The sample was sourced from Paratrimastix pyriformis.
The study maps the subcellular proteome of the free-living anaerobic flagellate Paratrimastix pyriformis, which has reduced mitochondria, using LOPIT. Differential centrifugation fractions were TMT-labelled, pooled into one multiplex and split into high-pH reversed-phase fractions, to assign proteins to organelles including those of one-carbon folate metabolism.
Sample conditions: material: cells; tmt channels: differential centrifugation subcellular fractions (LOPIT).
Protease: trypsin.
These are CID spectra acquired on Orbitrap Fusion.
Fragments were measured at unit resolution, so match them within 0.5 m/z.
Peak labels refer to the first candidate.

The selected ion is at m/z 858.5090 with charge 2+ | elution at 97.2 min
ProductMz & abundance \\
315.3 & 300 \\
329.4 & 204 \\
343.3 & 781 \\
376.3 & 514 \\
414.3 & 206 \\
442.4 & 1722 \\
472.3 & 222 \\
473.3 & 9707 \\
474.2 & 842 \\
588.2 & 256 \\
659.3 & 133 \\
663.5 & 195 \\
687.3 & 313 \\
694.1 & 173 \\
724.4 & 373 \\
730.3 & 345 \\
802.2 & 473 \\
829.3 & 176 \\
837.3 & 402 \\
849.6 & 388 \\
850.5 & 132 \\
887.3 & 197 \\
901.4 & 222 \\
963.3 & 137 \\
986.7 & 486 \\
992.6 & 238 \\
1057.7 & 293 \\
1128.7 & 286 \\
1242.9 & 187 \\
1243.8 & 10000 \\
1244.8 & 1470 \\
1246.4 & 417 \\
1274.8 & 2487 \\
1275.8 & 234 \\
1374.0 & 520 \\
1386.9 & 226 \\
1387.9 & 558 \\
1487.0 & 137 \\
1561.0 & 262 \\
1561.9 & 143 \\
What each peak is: 315.3 a1, 343.3 b1, 376.3 y1, 414.3 a2, 442.4 b2, 473.3 y2, 474.2 y2 M+1, 588.2 y3, 659.3 y4, 687.3 y11^2, 724.4 b5, 730.3 y5, 849.6 parent-H2O^2, 986.7 b7, 992.6 y7, 1057.7 b8, 1128.7 b9, 1243.8 b10, 1244.8 b10 M+1, 1274.8 y10, 1275.8 y10 M+1, 1374.0 y11
Assignment: [TMT6plex]-IVPGQYVAADPK[TMT6plex] (99%)
Chemical formula: C74[13C]8H132N16[15N]2O21
Theoretical neutral mass: 1715.0024 Da
Explained intensity: 88%
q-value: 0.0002
Protein: Pre-mRNA-splicing factor RSE1 (PAPYR_6125, A0ABQ8UH97)
Stretches of unproven order: P3-Q5, Y6-V7